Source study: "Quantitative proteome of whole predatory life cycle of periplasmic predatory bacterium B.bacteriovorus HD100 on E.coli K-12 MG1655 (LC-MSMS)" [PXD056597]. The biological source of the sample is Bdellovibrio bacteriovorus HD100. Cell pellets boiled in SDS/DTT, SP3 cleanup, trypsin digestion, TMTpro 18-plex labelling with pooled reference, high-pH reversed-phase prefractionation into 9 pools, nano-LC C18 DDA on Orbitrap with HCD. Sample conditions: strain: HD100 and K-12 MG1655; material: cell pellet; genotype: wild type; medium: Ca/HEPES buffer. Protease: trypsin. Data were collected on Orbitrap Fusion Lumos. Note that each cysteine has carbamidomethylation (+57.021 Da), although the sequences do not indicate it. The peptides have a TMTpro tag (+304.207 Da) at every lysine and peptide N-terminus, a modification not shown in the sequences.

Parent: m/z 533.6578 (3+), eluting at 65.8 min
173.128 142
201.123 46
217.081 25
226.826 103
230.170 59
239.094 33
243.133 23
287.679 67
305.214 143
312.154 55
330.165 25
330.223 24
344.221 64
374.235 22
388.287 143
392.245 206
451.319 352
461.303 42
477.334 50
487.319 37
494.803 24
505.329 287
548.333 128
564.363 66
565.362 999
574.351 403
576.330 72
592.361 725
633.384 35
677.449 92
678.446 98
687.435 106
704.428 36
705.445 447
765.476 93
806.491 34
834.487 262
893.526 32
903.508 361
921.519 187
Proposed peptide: SISLESINK
Confidence: 0.99
Elemental formula: C58[13C]14H125N13[15N]4O22 | Matched intensity: 89% | Observed mass: 1597.952 Da
Marked peaks:
173.128 142 int IS-CO
201.123 46 int IS
217.081 25 int ES
226.826 103 ?
230.170 59 ?
239.094 33 ?
243.133 23 int LE
287.679 67 ?
305.214 143 cleaved tag
312.154 55 int SLE-H2O
330.165 25 int SLE
330.223 24 ?
344.221 64 ?
374.235 22 y4-H2O++
388.287 143 ?
392.245 206 b1
451.319 352 y1
461.303 42 ?
477.334 50 a2
487.319 37 b2-H2O
494.803 24 ?
505.329 287 b2
548.333 128 y2-NH3
564.363 66 a3
565.362 999 y2
574.351 403 b3-H2O
576.330 72 ?
592.361 725 b3
633.384 35 ?
677.449 92 a4
678.446 98 y3
687.435 106 b4-H2O
704.428 36 ?
705.445 447 b4
765.476 93 y4
806.491 34 a5
834.487 262 b5
893.526 32 a6
903.508 361 b6-H2O
921.519 187 b6